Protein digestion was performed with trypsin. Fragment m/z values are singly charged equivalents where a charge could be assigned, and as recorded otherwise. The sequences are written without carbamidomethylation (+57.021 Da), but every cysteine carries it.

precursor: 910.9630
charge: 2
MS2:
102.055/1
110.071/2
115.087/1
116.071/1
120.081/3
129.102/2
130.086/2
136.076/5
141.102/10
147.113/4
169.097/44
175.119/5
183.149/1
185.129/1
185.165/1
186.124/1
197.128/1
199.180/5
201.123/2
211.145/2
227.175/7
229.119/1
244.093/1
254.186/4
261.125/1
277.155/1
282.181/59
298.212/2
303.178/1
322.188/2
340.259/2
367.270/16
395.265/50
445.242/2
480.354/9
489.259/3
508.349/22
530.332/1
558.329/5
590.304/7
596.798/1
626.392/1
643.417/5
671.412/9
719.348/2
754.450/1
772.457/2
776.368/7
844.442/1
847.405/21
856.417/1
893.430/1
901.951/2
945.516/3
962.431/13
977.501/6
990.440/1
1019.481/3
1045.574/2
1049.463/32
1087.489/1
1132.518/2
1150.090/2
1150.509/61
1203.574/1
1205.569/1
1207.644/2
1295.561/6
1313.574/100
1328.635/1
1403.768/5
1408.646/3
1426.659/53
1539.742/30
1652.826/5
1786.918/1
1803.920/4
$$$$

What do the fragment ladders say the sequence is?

With m/z 910.9630 and charge 2+, the precursor has a neutral mass of 1819.911 Da.

Take water plus a proton (19.018) as the start and read the y series from the C-terminus:
y1 175.119: +156.101 = R
y2 303.178: +128.059 = Q
y3 489.259: +186.081 = W
y4 590.304: +101.045 = T
y5 719.348: +129.044 = E
y6 776.368: +57.020 = G
y7 847.405: +71.037 = A
y8 962.431: +115.026 = D
y9 1049.463: +87.032 = S
y10 1150.509: +101.046 = T
y11 1313.574: +163.065 = Y
y12 1426.659: +113.085 = L/I
y13 1539.742: +113.083 = L/I
y14 1652.826: +113.084 = L/I
The last y ion falls 168.09 short of MH+, which corresponds to perhaps A + P (order unknown)

Take a proton (1.007) as the start and read the b series from the N-terminus:
b2 169.097: +168.090 = perhaps A + P (order unknown)
b3 282.181: +113.084 = L/I
b4 395.265: +113.084 = L/I
b5 508.349: +113.084 = L/I
b6 671.412: +163.063 = Y
b7 772.457: +101.045 = T

What the steps support is [168.090]LLLYTSDAGETWQR; they leave the rest open. Read L as L or I.

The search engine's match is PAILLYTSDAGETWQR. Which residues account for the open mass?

Gap 168.090 -> PA (168.090)
Calculated mass 1819.910 Da; observed 1819.911 Da.

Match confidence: 99%
Fragment matches: 175.119: y1 | 303.178: y2 | 489.259: y3 | 590.304: y4 | 719.348: y5 | 776.368: y6 | 847.405: y7 | 962.431: y8 | 1049.463: y9 | 1150.509: y10 | 1313.574: y11 | 1426.659: y12 | 1539.742: y13 | 1652.826: y14 | 169.097: b2 | 282.181: b3 | 395.265: b4 | 508.349: b5 | 671.412: b6 | 772.457: b7 | 1295.561: y11-H2O | 1408.646: y12-H2O | 754.450: b7-H2O | 141.102: a2 | 254.186: a3 | 367.270: a4 | 480.354: a5 | 643.417: a6 | 901.951: precursor-H2O 2+ | 185.129: int(AI) | 199.180: int(IL-CO) | 227.175: int(IL) | 244.093: int(DAG) | 277.155: int(LY) | 298.212: int(AIL) | 340.259: int(ILL) | 102.055: imm. E | 136.076: imm. Y